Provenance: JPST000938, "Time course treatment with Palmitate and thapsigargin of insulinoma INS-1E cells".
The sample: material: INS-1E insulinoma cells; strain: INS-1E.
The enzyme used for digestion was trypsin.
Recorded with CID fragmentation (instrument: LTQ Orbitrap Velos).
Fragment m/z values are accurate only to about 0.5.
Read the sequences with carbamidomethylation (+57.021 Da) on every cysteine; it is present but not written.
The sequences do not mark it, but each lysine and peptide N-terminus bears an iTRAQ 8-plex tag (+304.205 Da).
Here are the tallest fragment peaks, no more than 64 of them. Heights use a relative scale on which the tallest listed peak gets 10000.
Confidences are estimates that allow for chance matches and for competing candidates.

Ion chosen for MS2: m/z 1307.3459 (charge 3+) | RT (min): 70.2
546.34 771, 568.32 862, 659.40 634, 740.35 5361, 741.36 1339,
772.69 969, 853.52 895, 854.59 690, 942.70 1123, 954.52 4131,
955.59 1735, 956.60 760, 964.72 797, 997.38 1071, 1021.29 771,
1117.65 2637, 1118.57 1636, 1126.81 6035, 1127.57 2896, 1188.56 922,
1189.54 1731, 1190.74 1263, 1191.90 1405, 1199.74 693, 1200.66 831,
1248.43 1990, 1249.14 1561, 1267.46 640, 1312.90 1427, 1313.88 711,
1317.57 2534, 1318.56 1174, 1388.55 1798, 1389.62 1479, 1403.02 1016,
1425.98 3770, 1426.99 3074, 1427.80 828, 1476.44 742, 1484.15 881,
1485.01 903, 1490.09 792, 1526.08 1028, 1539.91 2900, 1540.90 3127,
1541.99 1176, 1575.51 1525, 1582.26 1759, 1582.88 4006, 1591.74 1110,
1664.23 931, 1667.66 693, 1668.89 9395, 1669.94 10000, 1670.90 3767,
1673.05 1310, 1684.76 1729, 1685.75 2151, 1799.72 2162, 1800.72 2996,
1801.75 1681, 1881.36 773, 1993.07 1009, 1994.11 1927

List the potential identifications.
QILLGIQELLNEPNIQDPAQAEAYTIYCQNR (0.99)

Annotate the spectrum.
{"546.34": "b2", "659.40": "b3", "740.35": "y5", "741.36": "y5 isotope", "772.69": "b4", "853.52": "y6", "942.70": "b6", "954.52": "y7", "955.59": "y7 isotope", "964.72": "y16^2+", "997.38": "b15^2+", "1021.29": "y17^2+", "1117.65": "y8 or y19-18^2+", "1126.81": "y19^2+", "1188.56": "y9", "1199.74": "b8", "1248.43": "y21^2+", "1312.90": "b9", "1313.88": "b9 isotope", "1317.57": "y10", "1318.56": "y10 isotope", "1388.55": "y11", "1389.62": "y11 isotope", "1425.98": "b10 or y24^2+", "1484.15": "b24^2+", "1490.09": "y25^2+", "1539.91": "b11", "1540.90": "b11 isotope", "1667.66": "y14-17", "1668.89": "b12", "1669.94": "b12 isotope", "1684.76": "y14", "1685.75": "y14 isotope", "1799.72": "y15", "1800.72": "y15 isotope", "1993.07": "b15"}

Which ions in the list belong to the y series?
y5, y6, y7, y9, y10, y11, y14, y15, y16, y17, y19, y21 and y25.